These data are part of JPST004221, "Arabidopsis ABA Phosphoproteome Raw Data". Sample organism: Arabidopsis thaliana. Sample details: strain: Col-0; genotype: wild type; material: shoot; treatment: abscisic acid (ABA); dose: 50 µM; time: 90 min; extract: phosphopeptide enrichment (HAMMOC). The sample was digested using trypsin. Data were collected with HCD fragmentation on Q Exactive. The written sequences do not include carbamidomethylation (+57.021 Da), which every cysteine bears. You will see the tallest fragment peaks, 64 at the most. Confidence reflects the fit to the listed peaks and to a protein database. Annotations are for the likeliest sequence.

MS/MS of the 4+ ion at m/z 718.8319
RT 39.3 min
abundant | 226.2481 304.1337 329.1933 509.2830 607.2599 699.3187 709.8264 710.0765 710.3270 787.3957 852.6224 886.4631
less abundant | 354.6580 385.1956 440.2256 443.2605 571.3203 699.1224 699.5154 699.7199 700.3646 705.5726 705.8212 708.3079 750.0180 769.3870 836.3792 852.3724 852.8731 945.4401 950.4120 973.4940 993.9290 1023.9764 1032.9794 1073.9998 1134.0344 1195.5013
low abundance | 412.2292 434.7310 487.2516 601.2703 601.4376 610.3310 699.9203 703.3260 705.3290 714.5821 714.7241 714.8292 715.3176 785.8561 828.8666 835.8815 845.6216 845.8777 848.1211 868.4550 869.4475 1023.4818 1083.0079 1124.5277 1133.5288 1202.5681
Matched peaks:
- y5++, 304.1337
- y3+, 329.1933
- y6++, 354.6580
- b7-H2O++, 385.1956
- y4-H3PO4+, 412.2292
- b8-H2O++, 434.7310
- b4+, 443.2605
- b9++, 487.2516
- y5-H3PO4+, 509.2830
- b5+, 571.3203
- y5+, 607.2599
- y6-H3PO4+, 610.3310
- b6+, 700.3646
- y13-NH3++, 703.3260
- y6+, 708.3079
- precursor-NH3++++, 714.5821
- precursor-NH3++++ M+1, 714.8292
- b7-H2O+, 769.3870
- b7+, 787.3957
- y15++, 835.8815
- y15++ M+1, 836.3792
- b8-H2O+, 868.4550
- b8+, 886.4631
- y17++, 950.4120
- b9+, 973.4940
- y18++, 993.9290
- b19-H2O++, 1023.4818
- b19-NH3++, 1023.9764
- b20-H2O++, 1073.9998
- b20++, 1083.0079
- b21-H2O++, 1124.5277
- b21++, 1133.5288
- b21++ M+1, 1134.0344
- y11+, 1195.5013
- b11+, 1202.5681
Top hit: KSQVQESVSNDTM[+15.9949]VKPDSSTTPT[+79.9663]PGR (confidence 0.99)
Modified residues: oxidation on M13 and phosphorylation on T23
Precursor error: +1.0 ppm
Intensity explained: 56%
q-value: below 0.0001
Taxon: Arabidopsis thaliana
Neutral mass: 2871.298 Da
Stretches of unproven order: K1-V4, N10-D11, T12-K15, P16-T20, P22-T23, P24-R26